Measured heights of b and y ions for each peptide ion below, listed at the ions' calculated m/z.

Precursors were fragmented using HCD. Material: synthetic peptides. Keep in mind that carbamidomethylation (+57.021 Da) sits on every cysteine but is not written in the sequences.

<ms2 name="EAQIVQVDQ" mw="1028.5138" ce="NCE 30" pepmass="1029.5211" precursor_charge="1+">
<mz>147.076 262.103 329.146 361.172 442.230 489.230 541.298 588.299 669.357 768.425</mz>
<intensity>1700 2199 9999 1000 6899 1600 4399 600 1800 700</intensity>
<ann>"y1" "y2" "b3" "y3" "b4" "y4" "b5" "y5" "b6" "b7"</ann>
</ms2>

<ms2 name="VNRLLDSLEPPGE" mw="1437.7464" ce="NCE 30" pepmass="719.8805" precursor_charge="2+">
<mz>302.135 399.187 596.388 617.843 711.415 798.447 911.531 1040.573 1137.626</mz>
<intensity>1899 9999 200 100 800 200 700 6801 300</intensity>
<ann>"y3" "y4" "b5" "b11^2+" "b6" "b7" "b8" "b9" "b10"</ann>
</ms2>

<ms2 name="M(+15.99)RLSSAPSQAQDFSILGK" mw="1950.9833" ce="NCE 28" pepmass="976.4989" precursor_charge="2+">
<mz>204.134 317.218 430.302 517.334 644.801 662.329 664.403 718.335 761.851 974.472 1045.510 1288.595 1290.669 1635.780 1748.864</mz>
<intensity>6000 9999 1999 1999 3999 7997 6000 1999 3999 1999 1999 6000 3999 3999 1999</intensity>
<ann>"y2" "y3" "y4" "y5" "b12^2+" "b6" "y6" "b13^2+" "b14^2+" "b9" "b10" "b12" "y12" "b15" "b16"</ann>
</ms2>